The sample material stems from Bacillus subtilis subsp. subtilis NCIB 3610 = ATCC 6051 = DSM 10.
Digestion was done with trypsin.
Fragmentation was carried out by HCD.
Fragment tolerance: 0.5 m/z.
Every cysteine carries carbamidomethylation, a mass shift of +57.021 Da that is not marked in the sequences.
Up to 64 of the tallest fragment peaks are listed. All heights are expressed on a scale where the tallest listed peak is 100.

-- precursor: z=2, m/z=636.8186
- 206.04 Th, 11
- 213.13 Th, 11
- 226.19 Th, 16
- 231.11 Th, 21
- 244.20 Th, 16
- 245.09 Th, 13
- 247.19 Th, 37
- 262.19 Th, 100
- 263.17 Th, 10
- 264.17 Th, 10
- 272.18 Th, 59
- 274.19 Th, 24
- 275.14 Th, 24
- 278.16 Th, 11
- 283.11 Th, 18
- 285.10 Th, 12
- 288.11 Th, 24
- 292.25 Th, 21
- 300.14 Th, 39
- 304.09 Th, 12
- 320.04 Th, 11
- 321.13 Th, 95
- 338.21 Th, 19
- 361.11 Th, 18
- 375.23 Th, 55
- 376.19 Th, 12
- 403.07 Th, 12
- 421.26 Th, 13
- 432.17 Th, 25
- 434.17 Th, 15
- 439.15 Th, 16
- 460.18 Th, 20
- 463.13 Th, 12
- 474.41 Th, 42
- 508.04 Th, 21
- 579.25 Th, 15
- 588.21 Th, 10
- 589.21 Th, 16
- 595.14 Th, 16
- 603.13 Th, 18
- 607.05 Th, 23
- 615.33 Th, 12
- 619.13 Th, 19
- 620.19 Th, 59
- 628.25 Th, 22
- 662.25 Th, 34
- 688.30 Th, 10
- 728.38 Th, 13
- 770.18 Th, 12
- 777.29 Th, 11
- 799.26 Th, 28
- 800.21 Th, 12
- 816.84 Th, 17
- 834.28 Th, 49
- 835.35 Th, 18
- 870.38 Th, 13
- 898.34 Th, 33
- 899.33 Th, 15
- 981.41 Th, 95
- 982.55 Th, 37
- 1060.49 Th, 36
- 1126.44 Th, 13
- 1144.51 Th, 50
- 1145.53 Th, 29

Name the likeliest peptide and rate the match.
KYFGDGMVIDK 99%

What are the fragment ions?
y(2) at 262.19 | y(3) at 375.23 | y(4) at 474.41 | y(6) at 662.25 | y(7) at 777.29 | y(8) at 834.28 | y(9) at 981.41 | y(10) at 1144.51 | b(2) at 292.25 | b(3) at 439.15 | b(7) at 799.26 | b(8) at 898.34 | b(10) at 1126.44 | b(2)-H2O at 274.19 | b(3)-H2O at 421.26 | a(2) at 264.17 | y(3) iso1 at 376.19 | b(7) iso1 at 800.21 | y(8) iso1 at 835.35 | b(8) iso1 at 899.33 | y(9) iso1 at 982.55 | y(10) iso1 at 1145.53